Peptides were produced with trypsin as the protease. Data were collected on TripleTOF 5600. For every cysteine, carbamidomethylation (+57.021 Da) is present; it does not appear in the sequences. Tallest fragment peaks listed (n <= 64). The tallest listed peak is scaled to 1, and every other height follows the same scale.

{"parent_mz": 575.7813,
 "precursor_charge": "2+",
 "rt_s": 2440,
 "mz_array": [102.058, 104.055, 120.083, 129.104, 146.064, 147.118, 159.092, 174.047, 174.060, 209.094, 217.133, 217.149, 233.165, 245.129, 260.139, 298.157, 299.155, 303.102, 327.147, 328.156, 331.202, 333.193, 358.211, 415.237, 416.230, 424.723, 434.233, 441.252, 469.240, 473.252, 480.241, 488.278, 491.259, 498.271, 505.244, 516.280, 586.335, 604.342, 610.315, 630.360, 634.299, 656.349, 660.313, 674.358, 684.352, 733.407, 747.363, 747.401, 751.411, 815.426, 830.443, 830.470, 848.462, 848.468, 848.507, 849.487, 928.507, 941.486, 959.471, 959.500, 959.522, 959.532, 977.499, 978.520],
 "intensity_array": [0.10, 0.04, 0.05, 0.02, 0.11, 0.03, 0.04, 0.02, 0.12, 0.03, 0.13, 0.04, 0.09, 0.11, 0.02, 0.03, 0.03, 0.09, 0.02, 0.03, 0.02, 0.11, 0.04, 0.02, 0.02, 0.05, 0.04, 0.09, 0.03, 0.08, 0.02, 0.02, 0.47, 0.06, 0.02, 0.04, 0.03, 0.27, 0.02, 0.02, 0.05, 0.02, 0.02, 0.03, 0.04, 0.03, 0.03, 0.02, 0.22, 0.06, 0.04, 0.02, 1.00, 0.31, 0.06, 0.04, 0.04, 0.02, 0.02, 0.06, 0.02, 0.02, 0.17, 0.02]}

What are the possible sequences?
[Acetyl]-MEPFIGTWK
Confidence in the match: confident

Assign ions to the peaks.
104.055 is Imm-M; 120.083 is Imm-F; 146.064 is a1; 159.092 is Imm-W; 174.060 is b1; 217.133 is internal PF-CO; 245.129 is internal PF; 303.102 is b2; 333.193 is y2; 358.211 is internal PFI; 415.237 is internal PFIG; 416.230 is y3-H2O; 434.233 is y3; 473.252 is y4-H2O; 491.259 is y4; 516.280 is internal PFIGT; 586.335 is y5-H2O; 604.342 is y5; 660.313 is b5; 733.407 is y6-H2O; 751.411 is y6; 830.443 is y7-H2O; 848.468 is y7; 959.500 is y8-H2O; 977.499 is y8

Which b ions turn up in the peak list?
b1, b2 and b5.